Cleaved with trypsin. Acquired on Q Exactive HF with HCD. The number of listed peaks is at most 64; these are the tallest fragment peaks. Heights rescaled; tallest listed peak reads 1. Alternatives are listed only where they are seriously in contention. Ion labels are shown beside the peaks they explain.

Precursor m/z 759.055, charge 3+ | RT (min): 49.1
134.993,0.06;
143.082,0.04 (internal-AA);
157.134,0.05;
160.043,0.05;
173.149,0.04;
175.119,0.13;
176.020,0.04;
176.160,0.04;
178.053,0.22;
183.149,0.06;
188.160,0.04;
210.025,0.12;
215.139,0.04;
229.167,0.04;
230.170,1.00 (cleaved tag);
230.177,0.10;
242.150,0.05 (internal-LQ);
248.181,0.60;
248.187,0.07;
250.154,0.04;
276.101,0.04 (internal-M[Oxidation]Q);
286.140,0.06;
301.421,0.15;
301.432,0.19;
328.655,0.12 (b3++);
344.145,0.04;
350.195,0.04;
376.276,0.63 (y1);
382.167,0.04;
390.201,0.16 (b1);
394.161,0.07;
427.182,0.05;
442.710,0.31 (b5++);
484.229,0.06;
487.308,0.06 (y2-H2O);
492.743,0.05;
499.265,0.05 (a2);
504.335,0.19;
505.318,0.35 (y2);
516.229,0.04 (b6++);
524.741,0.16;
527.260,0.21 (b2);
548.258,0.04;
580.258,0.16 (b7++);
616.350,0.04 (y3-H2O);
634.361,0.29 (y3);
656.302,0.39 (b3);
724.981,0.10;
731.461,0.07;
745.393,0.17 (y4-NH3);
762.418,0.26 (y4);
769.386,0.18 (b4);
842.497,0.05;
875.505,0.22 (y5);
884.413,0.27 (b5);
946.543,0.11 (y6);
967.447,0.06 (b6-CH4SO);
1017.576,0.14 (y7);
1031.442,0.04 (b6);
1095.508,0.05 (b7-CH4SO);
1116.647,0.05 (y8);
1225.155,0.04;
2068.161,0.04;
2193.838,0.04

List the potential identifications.
[TMT6plex]-C[Carbamidomethyl]HELDM[Oxidation]QVAALQEEK[TMT6plex]
Est. probability: 99%

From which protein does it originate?
Protein Hook homolog 3 (Hook3, Q8BUK6), residues 199 to 213.

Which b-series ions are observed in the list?
b1, b2, b3, b4, b5, b6 and b7.

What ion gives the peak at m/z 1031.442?
The peak at m/z 1031.442 comes from b6, that is, the first 6 residues (CHELDM), charge 1+.

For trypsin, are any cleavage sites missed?
No missed sites.